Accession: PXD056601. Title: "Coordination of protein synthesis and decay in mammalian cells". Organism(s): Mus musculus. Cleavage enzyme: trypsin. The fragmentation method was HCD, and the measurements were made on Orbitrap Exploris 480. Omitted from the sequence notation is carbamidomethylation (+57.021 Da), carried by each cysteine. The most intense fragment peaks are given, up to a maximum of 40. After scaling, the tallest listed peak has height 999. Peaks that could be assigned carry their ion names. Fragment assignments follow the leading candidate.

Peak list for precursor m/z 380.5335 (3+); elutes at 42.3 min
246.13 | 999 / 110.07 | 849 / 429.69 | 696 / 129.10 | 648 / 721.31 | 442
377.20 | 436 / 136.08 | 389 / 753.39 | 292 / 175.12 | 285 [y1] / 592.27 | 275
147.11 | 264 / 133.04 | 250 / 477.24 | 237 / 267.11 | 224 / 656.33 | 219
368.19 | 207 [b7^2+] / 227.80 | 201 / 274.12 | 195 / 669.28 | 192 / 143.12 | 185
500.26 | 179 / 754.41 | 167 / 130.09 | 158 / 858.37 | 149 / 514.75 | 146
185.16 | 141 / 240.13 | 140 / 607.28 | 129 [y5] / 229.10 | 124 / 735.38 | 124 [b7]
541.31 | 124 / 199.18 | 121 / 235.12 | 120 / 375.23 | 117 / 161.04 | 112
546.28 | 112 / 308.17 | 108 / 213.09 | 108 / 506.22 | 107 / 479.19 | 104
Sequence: LSFGKMAETR (probable, 90%)
Formula: C49H82N14O15S | Mass error: -1.6 ppm | Explained intensity: 7% | Cleavages seen: 3 of 9 | From protein: Persephin (Pspn, O70300) | Organism: Mus musculus
Probably co-isolated: LGIHEDSTNR (3+, m/z 381.19): y4 477.24, y5 592.27, y6 721.31, y7 858.37